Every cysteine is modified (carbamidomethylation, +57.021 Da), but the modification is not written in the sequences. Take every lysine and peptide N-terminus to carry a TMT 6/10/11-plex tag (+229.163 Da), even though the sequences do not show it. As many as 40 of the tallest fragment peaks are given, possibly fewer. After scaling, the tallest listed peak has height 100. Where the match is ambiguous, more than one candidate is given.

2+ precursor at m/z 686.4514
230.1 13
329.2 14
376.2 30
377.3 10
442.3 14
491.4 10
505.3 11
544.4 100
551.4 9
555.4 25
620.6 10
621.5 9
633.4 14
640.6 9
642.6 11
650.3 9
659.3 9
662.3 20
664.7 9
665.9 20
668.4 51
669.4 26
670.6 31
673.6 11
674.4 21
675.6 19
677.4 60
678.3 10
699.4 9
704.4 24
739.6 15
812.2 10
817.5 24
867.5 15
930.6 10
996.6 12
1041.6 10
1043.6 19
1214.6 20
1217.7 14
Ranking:
1. VLLIAQEK [near certain, 99%]
Modified residues: only the fixed ones
Monoisotopic mass: 1370.8903 Da
Matched intensity: 49%
Backbone bonds with an ion: 7 of 7
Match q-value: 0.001
From protein: Glutathione synthetase (GSS, P48637)
Taxon: Homo sapiens
Observed mass: 1370.888 Da
Termini: one end was not made by the enzyme
Order not fixed by the main ion series: none
Annotation:
230.1 13 ?
329.2 14 b1
376.2 30 y1
377.3 10 y1 isotope
442.3 14 b2
491.4 10 ?
505.3 11 y2
544.4 100 ?
551.4 9 ?
555.4 25 b3
620.6 10 ?
621.5 9 ?
633.4 14 y3
640.6 9 ?
642.6 11 ?
650.3 9 ?
659.3 9 ?
662.3 20 ?
664.7 9 ?
665.9 20 ?
668.4 51 b4
669.4 26 b4 isotope
670.6 31 ?
673.6 11 ?
674.4 21 ?
675.6 19 ?
677.4 60 prec-H2O 2+
678.3 10 ?
699.4 9 ?
704.4 24 y4
739.6 15 b5
812.2 10 ?
817.5 24 y5
867.5 15 b6
930.6 10 y6
996.6 12 b7
1041.6 10 ?
1043.6 19 y7
1214.6 20 ?
1217.7 14 ?

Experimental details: The sample is from Homo sapiens. Experimental condition: fraction: 5. Proteolytic enzyme: trypsin. Setup: Orbitrap Fusion Lumos, CID. Fragment m/z values are accurate only to about 0.5.